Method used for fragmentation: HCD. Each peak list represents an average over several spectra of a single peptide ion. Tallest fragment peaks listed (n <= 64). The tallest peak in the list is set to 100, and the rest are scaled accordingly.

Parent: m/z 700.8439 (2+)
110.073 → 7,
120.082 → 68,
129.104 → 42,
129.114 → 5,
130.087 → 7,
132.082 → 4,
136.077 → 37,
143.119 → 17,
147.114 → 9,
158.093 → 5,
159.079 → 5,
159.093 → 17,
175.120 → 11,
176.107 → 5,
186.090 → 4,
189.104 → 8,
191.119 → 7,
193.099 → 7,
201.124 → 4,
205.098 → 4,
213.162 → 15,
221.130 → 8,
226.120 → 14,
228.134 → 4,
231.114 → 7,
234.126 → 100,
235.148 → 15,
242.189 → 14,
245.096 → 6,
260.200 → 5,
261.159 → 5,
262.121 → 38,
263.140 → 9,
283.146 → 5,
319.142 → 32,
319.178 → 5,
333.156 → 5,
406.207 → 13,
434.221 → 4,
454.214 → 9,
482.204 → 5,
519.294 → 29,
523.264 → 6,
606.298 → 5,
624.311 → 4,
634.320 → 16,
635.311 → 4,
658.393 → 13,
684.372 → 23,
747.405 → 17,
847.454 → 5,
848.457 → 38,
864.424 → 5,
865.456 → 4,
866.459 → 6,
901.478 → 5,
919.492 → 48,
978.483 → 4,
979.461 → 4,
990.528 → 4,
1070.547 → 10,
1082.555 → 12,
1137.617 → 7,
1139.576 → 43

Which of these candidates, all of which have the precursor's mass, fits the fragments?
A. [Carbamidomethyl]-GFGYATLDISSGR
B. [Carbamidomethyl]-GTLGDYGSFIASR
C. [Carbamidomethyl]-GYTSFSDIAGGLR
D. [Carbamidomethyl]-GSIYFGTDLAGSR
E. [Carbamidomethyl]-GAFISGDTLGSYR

A, sequence [Carbamidomethyl]-GFGYATLDISSGR.

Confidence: near certain
Explained peaks:
ion	m/z
immonium F	120.082
immonium R	129.114
immonium Y	136.077
y1-NH3	158.093
y1	175.120
internal IS	201.124
internal FG	205.098
a2	234.126
b2	262.121
b3	319.142
y3	319.178
y4	406.207
a4	454.214
b4	482.204
y5	519.294
y6	634.320
y12-NH3²⁺	635.311
y7	747.405
y8	848.457
y9-H2O	901.478
y9	919.492
y11	1139.576